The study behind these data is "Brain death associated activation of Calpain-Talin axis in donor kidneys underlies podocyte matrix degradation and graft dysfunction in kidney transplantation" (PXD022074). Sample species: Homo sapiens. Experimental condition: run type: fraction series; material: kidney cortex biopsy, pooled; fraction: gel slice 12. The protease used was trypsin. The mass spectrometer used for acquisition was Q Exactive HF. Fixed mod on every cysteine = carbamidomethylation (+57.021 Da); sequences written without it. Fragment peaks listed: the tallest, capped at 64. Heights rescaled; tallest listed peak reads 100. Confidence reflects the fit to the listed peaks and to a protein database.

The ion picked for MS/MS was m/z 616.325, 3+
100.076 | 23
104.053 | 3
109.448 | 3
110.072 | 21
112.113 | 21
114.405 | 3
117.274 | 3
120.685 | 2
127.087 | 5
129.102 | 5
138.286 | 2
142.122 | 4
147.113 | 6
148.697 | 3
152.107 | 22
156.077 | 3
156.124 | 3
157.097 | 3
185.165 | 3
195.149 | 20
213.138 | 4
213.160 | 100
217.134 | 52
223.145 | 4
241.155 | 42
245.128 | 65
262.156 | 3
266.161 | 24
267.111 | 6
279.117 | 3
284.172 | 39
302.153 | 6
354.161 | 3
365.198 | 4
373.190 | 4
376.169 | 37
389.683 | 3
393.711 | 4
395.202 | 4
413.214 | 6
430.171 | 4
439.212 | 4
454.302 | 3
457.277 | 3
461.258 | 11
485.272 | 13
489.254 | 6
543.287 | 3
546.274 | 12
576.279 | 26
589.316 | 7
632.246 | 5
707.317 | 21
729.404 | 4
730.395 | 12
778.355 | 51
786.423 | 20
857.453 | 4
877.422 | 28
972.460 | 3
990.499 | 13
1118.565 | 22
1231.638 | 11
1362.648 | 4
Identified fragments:
M immonium: 104.053
H immonium: 110.072
a1: 112.113
y1-H2O: 129.102
y1: 147.113
a2: 213.160
internal-PF-CO: 217.134
b2-H2O: 223.145
b2: 241.155
internal-PF: 245.128
y2-H2O: 266.161
internal-EH: 267.111
internal-FM: 279.117
y2: 284.172
internal-MLG: 302.153
y5²⁺: 354.161
internal-MLGA: 373.190
internal-PFM: 376.169
y6²⁺: 389.683
y3-H2O: 395.202
y3: 413.214
internal-YEH: 430.171
y7²⁺: 439.212
a4: 457.277
b4: 485.272
internal-PFML: 489.254
internal-PFMLG: 546.274
y4: 576.279
y5: 707.317
b6: 729.404
y6: 778.355
b7: 786.423
b8: 857.453
y7: 877.422
y8: 990.499
y10: 1118.565
y11: 1231.638
Suggested sequence: (+26.02)-LTPFMLGALVAMYEHK
How sure: 0.90
Close rivals: -
Bond coverage: 13 of 15 | Source protein: Glucose-6-phosphate isomerase (GPI, P06744) | Protein positions: 482-497 | Taxon: Homo sapiens | Neutral mass: 1845.953 Da | Order taken from the database: L1-T2, P3-F4